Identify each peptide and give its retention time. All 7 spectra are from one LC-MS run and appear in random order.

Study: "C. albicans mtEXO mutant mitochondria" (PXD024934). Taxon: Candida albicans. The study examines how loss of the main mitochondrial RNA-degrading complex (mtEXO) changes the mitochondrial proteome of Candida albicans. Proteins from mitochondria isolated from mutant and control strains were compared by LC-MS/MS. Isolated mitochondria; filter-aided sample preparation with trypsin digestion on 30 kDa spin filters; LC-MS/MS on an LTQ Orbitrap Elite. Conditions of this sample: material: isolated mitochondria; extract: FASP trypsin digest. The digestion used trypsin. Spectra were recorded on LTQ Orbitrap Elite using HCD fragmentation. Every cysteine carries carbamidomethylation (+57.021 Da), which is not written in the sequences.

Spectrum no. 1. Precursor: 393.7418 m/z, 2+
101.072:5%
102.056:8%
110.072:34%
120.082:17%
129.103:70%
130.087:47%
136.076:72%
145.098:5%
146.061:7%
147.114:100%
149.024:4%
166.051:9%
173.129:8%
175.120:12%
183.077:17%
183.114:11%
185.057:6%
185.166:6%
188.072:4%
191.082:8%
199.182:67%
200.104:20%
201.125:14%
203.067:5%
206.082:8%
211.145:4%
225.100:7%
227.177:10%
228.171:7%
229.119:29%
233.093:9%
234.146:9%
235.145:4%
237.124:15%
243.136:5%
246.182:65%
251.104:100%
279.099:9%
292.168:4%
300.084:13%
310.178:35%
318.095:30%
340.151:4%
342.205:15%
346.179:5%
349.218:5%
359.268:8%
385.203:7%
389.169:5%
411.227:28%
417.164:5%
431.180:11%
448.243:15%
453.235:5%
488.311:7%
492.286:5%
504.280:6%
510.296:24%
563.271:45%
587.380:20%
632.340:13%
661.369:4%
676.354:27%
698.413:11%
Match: AQVEIVK
Conf.: very high
Annotated peaks:
147.114  y1
246.182  y2
359.268  y3
488.311  y4
587.380  y5
200.104  b2
129.103  y1-H2O
130.087  y1-NH3
228.171  y2-H2O
698.413  y6-NH3
349.218  y6-H2O^2+
183.077  b2-NH3
342.205  int VEI
101.072  Imm-Q
102.056  Imm-E
RT: 34.0 min

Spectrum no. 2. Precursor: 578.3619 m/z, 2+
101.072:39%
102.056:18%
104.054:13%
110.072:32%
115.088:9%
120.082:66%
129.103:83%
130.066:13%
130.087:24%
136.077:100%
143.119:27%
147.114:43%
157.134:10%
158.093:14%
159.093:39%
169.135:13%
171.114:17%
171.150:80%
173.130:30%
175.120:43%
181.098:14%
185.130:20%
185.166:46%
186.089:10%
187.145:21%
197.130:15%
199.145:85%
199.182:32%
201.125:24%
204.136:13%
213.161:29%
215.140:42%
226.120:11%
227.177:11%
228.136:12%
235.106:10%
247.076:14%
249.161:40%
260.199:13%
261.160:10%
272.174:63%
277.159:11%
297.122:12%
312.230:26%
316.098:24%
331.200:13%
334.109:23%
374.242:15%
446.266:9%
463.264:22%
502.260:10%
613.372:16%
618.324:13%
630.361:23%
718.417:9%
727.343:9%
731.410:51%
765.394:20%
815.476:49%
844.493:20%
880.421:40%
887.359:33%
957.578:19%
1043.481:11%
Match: VVLITGAGAGLGK
Conf.: very high
Annotated peaks:
147.114  y1
204.136  y2
374.242  y4
630.361  y8
731.410  y9
844.493  y10
957.578  y11
199.145  b2
312.230  b3
129.103  y1-H2O
130.087  y1-NH3
171.150  a2
186.089  int GAG
228.136  int GLG
Looks chimeric with: LYDFSQVER/2 at m/z 578.79, with y1 175.120, b2 277.159, y5 618.324, y6 765.394, y7 880.421, y8 1043.481
RT: 73.1 min

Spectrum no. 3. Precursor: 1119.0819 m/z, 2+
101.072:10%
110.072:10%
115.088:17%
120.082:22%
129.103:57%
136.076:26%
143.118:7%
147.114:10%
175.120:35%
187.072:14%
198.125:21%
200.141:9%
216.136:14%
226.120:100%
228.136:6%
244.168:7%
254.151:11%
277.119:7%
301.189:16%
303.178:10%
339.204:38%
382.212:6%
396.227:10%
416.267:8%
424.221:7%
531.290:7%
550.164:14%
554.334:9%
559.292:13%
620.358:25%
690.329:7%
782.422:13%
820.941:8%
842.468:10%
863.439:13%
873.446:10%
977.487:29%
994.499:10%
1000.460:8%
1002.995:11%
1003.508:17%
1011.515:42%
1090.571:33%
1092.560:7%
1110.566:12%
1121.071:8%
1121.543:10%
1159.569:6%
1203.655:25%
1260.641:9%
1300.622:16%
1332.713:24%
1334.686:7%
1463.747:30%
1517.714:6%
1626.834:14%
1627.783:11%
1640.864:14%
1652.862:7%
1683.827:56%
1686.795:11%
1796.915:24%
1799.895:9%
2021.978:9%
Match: SKPQLGYMELLNNEGFLQR
Conf.: very high
Annotated peaks:
175.120  y1
303.178  y2
416.267  y3
620.358  y5
863.439  y7
977.487  y8
1090.571  y9
1203.655  y10
1332.713  y11
1463.747  y12
1683.827  y14
1796.915  y15
1011.515  y17^2+
216.136  b2
554.334  b5
1002.995  y17-NH3^2+
198.125  b2-H2O
424.221  b4-NH3
1110.566  precursor-NH3^2+
187.072  int EG
200.141  int LN-CO
226.120  int PQ
228.136  int LN
339.204  int PQL
396.227  int PQLG
559.292  int PQLGY
690.329  int PQLGYM
101.072  Imm-Q
120.082  Imm-F
136.076  Imm-Y
RT: 124.7 min

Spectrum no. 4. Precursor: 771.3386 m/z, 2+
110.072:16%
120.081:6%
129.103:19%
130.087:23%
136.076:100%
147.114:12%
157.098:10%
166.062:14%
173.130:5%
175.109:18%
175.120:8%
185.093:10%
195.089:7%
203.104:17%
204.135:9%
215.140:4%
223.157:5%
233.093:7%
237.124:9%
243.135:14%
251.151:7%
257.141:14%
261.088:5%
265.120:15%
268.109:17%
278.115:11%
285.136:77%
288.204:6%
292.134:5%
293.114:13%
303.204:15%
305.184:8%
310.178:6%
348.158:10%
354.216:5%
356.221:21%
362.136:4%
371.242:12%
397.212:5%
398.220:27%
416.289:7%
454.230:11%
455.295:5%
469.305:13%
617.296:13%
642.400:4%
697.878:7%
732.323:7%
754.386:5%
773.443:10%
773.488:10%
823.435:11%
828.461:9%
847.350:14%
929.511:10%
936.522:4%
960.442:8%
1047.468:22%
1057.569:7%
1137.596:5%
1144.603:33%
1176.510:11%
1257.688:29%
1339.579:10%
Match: TTYESIDDYGSYK
Conf.: very high
Annotated peaks:
147.114  y1
310.178  y2
397.212  y3
454.230  y4
617.296  y5
732.323  y6
847.350  y7
960.442  y8
1047.468  y9
1176.510  y10
1339.579  y11
203.104  b2
129.103  y1-H2O
130.087  y1-NH3
185.093  b2-H2O
348.158  b3-H2O
175.109  a2
136.076  Imm-Y
Looks chimeric with: FHLSQTGEASIPVR/2 at m/z 771.41, with y1 175.120, b2 285.136, y3 371.242, b3 398.220, y6 642.400, y8 828.461, y9 929.511, y10 1057.569, y11 1144.603, y12 1257.688
RT: 67.1 min

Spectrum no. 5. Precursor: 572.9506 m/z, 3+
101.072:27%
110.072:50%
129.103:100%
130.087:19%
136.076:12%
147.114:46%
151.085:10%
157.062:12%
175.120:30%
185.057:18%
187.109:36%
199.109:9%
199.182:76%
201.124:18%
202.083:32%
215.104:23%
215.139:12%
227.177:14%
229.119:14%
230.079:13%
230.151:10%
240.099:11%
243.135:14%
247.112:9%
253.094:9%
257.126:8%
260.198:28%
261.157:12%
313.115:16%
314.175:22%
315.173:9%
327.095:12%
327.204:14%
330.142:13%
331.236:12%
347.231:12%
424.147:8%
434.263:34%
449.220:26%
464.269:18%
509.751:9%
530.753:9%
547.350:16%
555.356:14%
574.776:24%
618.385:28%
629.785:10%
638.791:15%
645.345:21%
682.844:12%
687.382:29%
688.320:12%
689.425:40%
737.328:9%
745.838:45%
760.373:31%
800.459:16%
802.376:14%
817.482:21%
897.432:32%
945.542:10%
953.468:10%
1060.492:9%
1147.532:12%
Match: IIDVESYHDNNNKR
Conf.: very high
Annotated peaks:
175.120  y1
645.345  y5
760.373  y6
897.432  y7
449.220  y7^2+
1060.492  y8
530.753  y8^2+
1147.532  y9
638.791  y10^2+
688.320  y11^2+
745.838  y12^2+
802.376  y13^2+
227.177  b2
629.785  y10-H2O^2+
737.328  y12-NH3^2+
199.182  a2
110.072  Imm-H
136.076  Imm-Y
Looks chimeric with: SNQQAAISSIK/2 at m/z 573.81, with y1 147.114, b2 202.083, y2 260.198, b3 330.142, y3 347.231, y4 434.263, y5 547.350, y6 618.385, y7 689.425, y8 817.482, y9 945.542
RT: 35.7 min

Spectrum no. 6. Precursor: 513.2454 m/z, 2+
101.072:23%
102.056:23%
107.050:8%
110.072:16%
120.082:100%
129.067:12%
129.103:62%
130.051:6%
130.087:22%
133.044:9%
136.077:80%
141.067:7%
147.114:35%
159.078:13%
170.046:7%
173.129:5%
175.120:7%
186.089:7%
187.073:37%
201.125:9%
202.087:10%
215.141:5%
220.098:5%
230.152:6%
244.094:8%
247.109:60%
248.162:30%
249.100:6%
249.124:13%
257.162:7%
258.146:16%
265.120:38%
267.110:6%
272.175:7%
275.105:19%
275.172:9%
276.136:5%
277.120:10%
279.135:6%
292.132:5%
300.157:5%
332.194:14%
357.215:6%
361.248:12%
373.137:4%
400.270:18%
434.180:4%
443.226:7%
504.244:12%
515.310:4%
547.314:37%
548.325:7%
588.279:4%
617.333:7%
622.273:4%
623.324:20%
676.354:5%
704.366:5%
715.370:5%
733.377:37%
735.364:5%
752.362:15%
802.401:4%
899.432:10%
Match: EYGEGELTK
Conf.: very high
Annotated peaks:
147.114  y1
248.162  y2
361.248  y3
547.314  y5
676.354  y6
733.377  y7
129.103  y1-H2O
130.087  y1-NH3
230.152  y2-H2O
715.370  y7-H2O
275.105  b2-H2O
102.056  a1
265.120  a2
504.244  precursor-H2O^2+
244.094  int GEG
300.157  int GEL
373.137  int GEGE
136.077  Imm-Y
RT: 35.0 min

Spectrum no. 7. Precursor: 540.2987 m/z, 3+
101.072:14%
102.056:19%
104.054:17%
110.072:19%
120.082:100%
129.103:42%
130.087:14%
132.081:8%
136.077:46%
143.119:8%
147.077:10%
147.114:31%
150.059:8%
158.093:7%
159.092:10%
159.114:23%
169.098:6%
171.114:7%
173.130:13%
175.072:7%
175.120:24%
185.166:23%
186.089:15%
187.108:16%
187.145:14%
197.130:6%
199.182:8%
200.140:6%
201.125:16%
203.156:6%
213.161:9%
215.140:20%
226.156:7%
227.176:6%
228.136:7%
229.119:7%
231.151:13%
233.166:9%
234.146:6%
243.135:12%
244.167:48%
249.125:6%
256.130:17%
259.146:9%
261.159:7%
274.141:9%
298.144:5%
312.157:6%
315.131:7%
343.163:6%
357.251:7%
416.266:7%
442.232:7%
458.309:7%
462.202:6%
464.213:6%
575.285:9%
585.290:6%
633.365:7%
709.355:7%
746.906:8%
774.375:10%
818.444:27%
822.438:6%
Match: SSVLESVVGQEFLPK
Conf.: very high
Annotated peaks:
147.114  y1
244.167  y2
357.251  y3
633.365  y5
818.444  y7
175.072  b2
274.141  b3
129.103  y1-H2O
130.087  y1-NH3
226.156  y2-H2O
256.130  b3-H2O
585.290  b6-H2O
147.077  a2
315.131  int GQE
462.202  int GQEF
101.072  Imm-Q
102.056  Imm-E
120.082  Imm-F
RT: 128.9 min